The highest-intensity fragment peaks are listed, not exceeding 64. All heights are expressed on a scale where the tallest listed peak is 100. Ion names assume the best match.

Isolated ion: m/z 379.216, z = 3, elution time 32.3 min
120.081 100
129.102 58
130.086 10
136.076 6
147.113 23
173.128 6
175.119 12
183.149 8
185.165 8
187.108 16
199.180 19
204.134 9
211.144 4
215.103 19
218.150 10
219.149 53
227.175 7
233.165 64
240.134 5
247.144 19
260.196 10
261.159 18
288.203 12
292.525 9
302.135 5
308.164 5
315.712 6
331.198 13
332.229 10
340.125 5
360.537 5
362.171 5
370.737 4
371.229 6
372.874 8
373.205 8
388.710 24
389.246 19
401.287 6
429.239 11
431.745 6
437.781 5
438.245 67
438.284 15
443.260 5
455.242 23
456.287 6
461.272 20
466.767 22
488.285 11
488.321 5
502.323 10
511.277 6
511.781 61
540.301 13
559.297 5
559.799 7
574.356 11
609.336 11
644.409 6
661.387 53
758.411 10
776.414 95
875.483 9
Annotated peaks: 147.113 [y1 +K]; 204.134 [y2 +G]; 332.229 [y3 +K]; 461.272 [y4 +E]; 574.356 [y5 +L]; 661.387 [y6 +S]; 331.198 [y6++]; 776.414 [y7 +D]; 388.710 [y7++]; 875.483 [y8 +V]; 438.245 [y8++]; 511.781 [y9++ +F]; 261.159 [b2 +LF]; 129.102 [y1-H2O]; 130.086 [y1-NH3]; 187.108 [y2-NH3]; 443.260 [y4-H2O]; 758.411 [y7-H2O]; 429.239 [y8-H2O++]; 233.165 [a2]; 215.103 [int. VD]; 219.149 [int. FV-CO]; 247.144 [int. FV]; 302.135 [int. VDS]; 362.171 [int. FVD]; 371.229 [int. LEK]; 120.081 [F immonium]
Possible identities:
1) LFVDSLEKGK | secure, 99%

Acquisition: Recorded for this sample: run type: standard. Fragmentation | HCD. Sample: chemically synthesised peptides.